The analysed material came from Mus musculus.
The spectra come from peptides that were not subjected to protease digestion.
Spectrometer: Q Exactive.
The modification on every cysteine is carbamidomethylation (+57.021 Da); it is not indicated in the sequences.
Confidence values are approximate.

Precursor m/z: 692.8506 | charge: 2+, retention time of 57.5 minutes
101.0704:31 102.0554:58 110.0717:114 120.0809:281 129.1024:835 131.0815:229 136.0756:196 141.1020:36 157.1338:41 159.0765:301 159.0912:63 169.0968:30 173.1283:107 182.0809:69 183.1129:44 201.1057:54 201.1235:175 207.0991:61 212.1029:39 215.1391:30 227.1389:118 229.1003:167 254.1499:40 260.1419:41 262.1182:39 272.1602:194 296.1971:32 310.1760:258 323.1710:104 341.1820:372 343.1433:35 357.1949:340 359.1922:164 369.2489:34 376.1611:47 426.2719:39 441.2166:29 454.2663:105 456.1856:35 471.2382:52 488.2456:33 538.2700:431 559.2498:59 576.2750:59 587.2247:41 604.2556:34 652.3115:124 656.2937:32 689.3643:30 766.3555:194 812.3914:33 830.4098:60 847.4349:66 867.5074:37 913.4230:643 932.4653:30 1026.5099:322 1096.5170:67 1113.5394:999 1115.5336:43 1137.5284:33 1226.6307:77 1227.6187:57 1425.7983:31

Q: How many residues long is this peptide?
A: 12 amino acid residues.

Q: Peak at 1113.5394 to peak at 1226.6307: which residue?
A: The two peaks differ by 113.0913; this matches leucine or isoleucine (L/I), residue mass 113.0841.

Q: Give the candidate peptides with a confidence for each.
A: SAISLFNNPMKY (99%)

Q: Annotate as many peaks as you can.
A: 1113.5394 is y9; 913.4230 is y7; 538.2700 is y4; 341.1820 is b4-H2O; 357.1949 is PMK internal; 1026.5099 is y8; 159.0765 is b2; 120.0809 is imm. F; 310.1760 is y2; 131.0815 is a2; 136.0756 is imm. Y; 272.1602 is b3; 766.3555 is y6; 201.1235 is IS internal; 229.1003 is PM internal; 359.1922 is b4; 652.3115 is y5; 173.1283 is IS-CO internal; 454.2663 is b5-H2O; 1226.6307 is y10; 182.0809 is y1; 1096.5170 is y9-NH3; 847.4349 is b8; 830.4098 is b8-NH3; 201.1057 is PM-CO internal; 471.2382 is NPMK internal; 376.1611 is FNN internal; 183.1129 is IS-H2O internal; 260.1419 is MK internal; 254.1499 is b3-H2O; 212.1029 is NP internal; 262.1182 is FN internal; 343.1433 is NPM internal; 441.2166 is y3

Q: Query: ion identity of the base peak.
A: The peak at m/z 1113.5394 comes from y9, that is, the last 9 residues (SLFNNPMKY), charge 1+.

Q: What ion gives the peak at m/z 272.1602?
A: The m/z 272.1602 peak is b3, meaning the first 3 residues (SAI), charge 1+.

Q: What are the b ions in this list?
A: b2, b3, b4 and b8.